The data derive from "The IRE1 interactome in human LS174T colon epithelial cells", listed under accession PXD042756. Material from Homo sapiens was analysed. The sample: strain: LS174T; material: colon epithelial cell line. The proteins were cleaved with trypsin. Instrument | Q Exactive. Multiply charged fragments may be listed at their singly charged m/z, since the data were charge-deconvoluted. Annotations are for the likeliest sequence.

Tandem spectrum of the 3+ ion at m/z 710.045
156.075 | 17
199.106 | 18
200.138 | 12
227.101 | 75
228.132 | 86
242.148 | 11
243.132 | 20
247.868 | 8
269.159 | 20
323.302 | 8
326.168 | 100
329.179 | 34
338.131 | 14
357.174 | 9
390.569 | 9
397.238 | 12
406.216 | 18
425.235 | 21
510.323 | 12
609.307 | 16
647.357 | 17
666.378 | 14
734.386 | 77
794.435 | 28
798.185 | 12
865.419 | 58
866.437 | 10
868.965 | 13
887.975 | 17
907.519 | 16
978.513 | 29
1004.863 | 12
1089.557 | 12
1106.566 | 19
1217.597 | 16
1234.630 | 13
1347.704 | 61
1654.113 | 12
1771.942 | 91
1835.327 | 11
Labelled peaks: 156.075 y(1), 199.106 internal EP-CO, 200.138 a(3), 227.101 internal EP, 228.132 b(3), 242.148 internal LQ, 243.132 internal LE, 269.159 y(2), 326.168 internal PEV, 329.179 a(4), 357.174 b(4), 406.216 y(3), 425.235 internal PEVV, 609.307 y(11)-NH3^2, 647.357 y(6), 666.378 internal PEVVLQ, 734.386 y(7), 865.419 y(8), 978.513 y(9), 1106.566 y(10), 1217.597 y(11)-NH3, 1234.630 y(11), 1347.704 y(12), 1771.942 y(16)
Top candidate: GGLEPEVVLQQLMSGLAHLH (99%)
PTMs: none
Elemental formula: C94H154N26O28S
Intensity explained: 81%
Bond coverage: 12 of 19
Protein match: Serine/threonine-protein kinase/endoribonuclease IRE2 (ERN2, Q76MJ5)
Measured neutral mass: 2127.113 Da
Order not fixed by the main ion series: G1-L3, P5-V8, G15-A17